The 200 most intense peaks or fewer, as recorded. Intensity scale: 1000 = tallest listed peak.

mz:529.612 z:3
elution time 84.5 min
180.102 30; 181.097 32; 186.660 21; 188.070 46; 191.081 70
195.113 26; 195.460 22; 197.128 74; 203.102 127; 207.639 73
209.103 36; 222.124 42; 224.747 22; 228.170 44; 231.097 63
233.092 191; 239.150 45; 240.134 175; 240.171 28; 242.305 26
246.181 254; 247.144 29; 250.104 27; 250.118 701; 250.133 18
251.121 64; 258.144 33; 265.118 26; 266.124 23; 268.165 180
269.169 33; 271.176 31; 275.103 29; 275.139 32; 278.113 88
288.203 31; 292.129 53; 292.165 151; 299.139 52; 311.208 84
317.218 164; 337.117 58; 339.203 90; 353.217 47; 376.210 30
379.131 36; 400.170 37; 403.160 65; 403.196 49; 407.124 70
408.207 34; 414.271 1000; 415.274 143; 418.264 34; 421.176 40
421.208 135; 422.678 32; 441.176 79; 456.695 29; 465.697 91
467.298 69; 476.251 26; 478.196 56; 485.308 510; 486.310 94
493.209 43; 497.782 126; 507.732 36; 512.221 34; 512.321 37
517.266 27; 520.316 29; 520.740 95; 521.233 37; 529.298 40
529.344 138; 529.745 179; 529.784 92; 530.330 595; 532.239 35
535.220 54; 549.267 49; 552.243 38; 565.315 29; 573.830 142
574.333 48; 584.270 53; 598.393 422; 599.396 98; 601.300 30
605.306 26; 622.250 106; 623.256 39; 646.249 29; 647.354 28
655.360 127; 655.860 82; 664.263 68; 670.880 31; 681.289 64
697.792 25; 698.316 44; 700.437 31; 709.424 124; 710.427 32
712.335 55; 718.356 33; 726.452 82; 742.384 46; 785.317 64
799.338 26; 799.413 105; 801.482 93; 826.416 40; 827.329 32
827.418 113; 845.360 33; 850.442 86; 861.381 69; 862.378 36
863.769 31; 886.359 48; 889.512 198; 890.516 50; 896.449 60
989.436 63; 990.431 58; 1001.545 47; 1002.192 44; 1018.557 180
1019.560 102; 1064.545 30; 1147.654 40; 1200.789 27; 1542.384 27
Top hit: NYYKEYQIAPAVK
Conf.: very high, 99%
Molecular formula: C75H111N17O21; Backbone bonds with an ion: 10 of 12; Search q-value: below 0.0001; Protein: Sulfite reductase, dissimilatory-type, gamma subunit (dsrC-1, Q8K5F4); Position in protein: 53-65
Peak assignments:
246.181 → y2
317.218 → y3
414.271 → y4
207.639 → y4 2+
485.308 → y5
598.393 → y6
726.452 → y7
889.512 → y8
1018.557 → y9
573.830 → y10 2+
655.360 → y11 2+
278.113 → b2
441.176 → b3
698.316 → b5
861.381 → b6
989.436 → b7
228.170 → y2-H2O
709.424 → y7-NH3
565.315 → y10-NH3 2+
552.243 → b4-NH3
681.289 → b5-NH3
422.678 → b6-NH3 2+
250.118 → a2
240.134 → int(APA)
258.144 → int(KE)
268.165 → int(PAV)
292.129 → int(YQ)
292.165 → int(YK)
339.203 → int(APAV)
353.217 → int(IAPA)
403.196 → int(YKE-H2O)
421.208 → int(YKE)
476.251 → int(YQIA)
549.267 → int(KEYQ)
584.270 → int(YYKE)
251.121 → a2 13C
269.169 → int(PAV) 13C
415.274 → y4 13C
486.310 → y5 13C
574.333 → y10 2+ 13C
599.396 → y6 13C
655.860 → y11 2+ 13C
710.427 → y7-NH3 13C
862.378 → b6 13C
890.516 → y8 13C
990.431 → b7 13C
1019.560 → y9 13C

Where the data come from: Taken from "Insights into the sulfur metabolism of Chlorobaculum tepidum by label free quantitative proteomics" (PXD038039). Sample origin: Chlorobaculum tepidum TLS. Sample conditions: material: whole cell lysate; time: 40 hours post incubation. Proteolysis was carried out with trypsin. The technique used to fragment the peptides was HCD.